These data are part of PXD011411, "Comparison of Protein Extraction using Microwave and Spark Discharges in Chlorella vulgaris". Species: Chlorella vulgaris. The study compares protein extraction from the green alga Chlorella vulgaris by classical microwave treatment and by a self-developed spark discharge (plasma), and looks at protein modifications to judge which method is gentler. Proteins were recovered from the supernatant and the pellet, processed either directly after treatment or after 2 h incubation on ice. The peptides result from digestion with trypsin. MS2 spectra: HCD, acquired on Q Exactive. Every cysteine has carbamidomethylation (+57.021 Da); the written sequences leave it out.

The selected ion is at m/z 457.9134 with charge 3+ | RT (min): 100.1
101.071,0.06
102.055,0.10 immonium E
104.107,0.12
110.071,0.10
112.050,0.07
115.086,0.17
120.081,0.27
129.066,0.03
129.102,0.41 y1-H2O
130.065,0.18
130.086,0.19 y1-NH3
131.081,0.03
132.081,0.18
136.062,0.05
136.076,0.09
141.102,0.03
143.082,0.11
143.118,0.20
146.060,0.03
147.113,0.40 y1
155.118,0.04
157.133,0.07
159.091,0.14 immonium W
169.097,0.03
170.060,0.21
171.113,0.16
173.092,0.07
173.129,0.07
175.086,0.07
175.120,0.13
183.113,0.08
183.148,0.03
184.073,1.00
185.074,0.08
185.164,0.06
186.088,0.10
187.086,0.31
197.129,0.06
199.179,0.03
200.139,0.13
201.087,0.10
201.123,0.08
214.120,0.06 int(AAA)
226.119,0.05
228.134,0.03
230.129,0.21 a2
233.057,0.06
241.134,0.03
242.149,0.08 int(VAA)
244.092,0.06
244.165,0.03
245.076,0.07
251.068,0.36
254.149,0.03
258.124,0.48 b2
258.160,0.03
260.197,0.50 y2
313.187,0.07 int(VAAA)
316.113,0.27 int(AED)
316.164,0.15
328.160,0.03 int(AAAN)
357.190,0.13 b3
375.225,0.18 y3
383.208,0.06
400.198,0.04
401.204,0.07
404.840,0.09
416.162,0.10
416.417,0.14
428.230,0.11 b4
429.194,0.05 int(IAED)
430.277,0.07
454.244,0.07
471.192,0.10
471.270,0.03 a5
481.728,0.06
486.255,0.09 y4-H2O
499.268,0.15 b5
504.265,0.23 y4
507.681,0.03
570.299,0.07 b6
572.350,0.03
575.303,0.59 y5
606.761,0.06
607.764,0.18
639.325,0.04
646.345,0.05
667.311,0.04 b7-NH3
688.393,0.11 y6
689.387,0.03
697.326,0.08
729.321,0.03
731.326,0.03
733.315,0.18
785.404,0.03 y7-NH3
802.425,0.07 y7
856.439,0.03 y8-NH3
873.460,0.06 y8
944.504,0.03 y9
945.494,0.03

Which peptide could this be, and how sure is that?
AWVAAANIAEDLK (99%)